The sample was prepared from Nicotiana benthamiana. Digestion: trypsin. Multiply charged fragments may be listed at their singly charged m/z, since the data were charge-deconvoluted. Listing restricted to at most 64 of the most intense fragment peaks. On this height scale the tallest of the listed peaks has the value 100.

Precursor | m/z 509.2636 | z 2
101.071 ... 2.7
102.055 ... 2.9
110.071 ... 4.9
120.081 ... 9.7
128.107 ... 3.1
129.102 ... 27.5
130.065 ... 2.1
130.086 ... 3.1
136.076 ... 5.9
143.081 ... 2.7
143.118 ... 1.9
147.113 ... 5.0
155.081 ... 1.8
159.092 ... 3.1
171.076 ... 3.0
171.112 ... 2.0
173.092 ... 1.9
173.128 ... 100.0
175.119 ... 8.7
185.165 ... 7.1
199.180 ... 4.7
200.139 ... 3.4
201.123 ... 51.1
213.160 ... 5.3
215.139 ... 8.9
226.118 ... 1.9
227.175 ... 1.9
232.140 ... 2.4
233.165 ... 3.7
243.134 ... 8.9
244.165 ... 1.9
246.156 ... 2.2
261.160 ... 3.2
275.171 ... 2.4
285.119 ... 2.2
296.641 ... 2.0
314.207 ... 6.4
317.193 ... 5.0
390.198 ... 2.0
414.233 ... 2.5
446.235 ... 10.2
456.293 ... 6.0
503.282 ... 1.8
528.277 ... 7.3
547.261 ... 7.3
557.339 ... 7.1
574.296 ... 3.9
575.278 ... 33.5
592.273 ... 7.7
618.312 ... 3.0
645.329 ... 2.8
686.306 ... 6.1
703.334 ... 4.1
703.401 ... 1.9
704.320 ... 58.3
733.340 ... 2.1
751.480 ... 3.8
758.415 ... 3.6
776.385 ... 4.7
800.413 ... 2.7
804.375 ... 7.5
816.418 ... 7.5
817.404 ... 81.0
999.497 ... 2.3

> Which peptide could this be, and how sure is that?
SLLEEEAAR
Confidence in the match: almost certain

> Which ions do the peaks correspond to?
102.055: imm(E)
143.081: int(AA)
173.128: a2
175.119: y1
199.180: int(LL-CO)
201.123: b2
215.139: int(LE-CO)
227.175: int(LL)
243.134: int(LE)
246.156: y2
314.207: b3
317.193: y3
446.235: y4
575.278: y5
686.306: y6-H2O
704.320: y6
817.404: y7

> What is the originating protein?
Catalase (LOC104241039, A0A1U7Y628, Nicotiana sylvestris), residues 234 to 242 (not unique: other genes encoding it, 2).

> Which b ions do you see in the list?
b2 and b3.